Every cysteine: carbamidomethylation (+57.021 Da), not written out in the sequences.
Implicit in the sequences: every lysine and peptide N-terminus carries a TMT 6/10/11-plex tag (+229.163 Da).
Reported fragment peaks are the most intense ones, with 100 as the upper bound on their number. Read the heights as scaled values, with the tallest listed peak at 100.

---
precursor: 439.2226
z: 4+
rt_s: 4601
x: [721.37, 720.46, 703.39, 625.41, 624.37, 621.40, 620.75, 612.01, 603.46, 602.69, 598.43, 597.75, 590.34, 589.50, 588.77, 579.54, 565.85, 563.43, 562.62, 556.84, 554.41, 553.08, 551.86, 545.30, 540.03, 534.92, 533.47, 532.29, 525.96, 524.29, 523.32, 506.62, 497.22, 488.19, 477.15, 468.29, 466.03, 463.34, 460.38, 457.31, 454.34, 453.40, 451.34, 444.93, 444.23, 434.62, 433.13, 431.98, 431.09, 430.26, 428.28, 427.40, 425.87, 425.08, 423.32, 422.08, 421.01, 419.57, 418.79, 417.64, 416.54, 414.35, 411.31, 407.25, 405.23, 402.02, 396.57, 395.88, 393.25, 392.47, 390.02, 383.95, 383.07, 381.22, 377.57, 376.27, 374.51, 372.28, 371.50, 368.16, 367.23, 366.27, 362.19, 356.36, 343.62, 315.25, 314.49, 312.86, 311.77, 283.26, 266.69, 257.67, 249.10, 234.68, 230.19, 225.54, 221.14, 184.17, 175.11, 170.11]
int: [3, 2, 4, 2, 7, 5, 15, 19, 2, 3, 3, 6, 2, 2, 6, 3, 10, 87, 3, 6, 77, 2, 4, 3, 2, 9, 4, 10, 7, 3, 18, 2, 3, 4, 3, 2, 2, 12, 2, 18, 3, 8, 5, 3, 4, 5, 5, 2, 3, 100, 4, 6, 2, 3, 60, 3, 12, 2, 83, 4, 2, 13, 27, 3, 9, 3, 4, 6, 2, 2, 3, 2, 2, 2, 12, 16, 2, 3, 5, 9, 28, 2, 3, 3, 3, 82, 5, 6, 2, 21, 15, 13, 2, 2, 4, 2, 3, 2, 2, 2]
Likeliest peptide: HM[Oxidation]N[Deamidated]GYGSHTFK [firm]
Theoretical neutral mass: 1752.8659 Da | Bonds covered: 8 of 10 | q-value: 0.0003 | Residues whose order the peaks leave open: G6-H8
Peak labels:
- b2^2, 257.67
- b3^2, 315.25
- b1, 367.23
- b1+i, 368.16
- y1, 376.27
- b9^3, 411.31
- y9^3, 414.35
- y6^2, 453.40
- y10^3, 463.34
- y2, 523.32
- y2+i, 524.29
- y7^2, 534.92
- y8-H2O^2, 554.41
- y8^2, 563.43
- b8^2, 565.85
- y9^2, 620.75
- y3, 624.37
- y3+i, 625.41

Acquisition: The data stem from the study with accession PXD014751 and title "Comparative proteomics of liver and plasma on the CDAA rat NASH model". organism=Rattus norvegicus. Conditions of this sample: strain: Han Wistar (RjHan:WI); time: 12 weeks on diet; diet: CDAA and CSAA animals mixed in one TMT plex. Digestion was done with trypsin. Acquisition: CID on Orbitrap Fusion Lumos. Fragment m/z values are accurate only to about 0.5.